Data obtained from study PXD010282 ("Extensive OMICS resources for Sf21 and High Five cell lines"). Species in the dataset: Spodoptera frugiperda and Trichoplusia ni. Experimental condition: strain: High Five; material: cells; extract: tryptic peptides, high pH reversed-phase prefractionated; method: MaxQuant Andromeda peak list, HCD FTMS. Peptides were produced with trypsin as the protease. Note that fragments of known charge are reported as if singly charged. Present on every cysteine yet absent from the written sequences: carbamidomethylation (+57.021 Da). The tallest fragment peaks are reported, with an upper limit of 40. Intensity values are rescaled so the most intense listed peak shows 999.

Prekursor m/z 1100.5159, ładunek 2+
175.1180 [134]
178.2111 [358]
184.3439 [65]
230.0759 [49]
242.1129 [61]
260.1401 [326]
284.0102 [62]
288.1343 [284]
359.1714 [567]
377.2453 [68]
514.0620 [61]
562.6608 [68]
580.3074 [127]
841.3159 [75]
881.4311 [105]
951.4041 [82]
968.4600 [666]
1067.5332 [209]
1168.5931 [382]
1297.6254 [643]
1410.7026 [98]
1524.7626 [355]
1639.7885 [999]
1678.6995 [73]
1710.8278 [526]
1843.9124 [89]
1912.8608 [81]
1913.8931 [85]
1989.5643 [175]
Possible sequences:
* TWAMAN[Deamidated]NIETVSSVDEIYR: fairly high
* TWAMANN[Deamidated]IETVSSVDEIYR: very low
Same sequence; the site is what is uncertain.
Modifications: deamidation on N6 | Calculated mass: 2199.0154 Da | Precursor error: +0.8 ppm | Intensity explained: 81% | Cleavages seen: 13 of 18 | Organism: Trichoplusia ni | Measured neutral mass: 2199.017 Da | Order not fixed by the main ion series: T1-W2, S13-D15, E16-Y18
Peak identities for the first candidate:
175.1180: y1
230.0759: internal N[Deamidated]N
260.1401: a2
288.1343: b2
359.1714: b3
580.3074: y4
881.4311: y7
968.4600: y8
1067.5332: y9
1168.5931: y10
1297.6254: y11
1410.7026: y12
1524.7626: y13
1639.7885: y14
1710.8278: y15
1912.8608: y17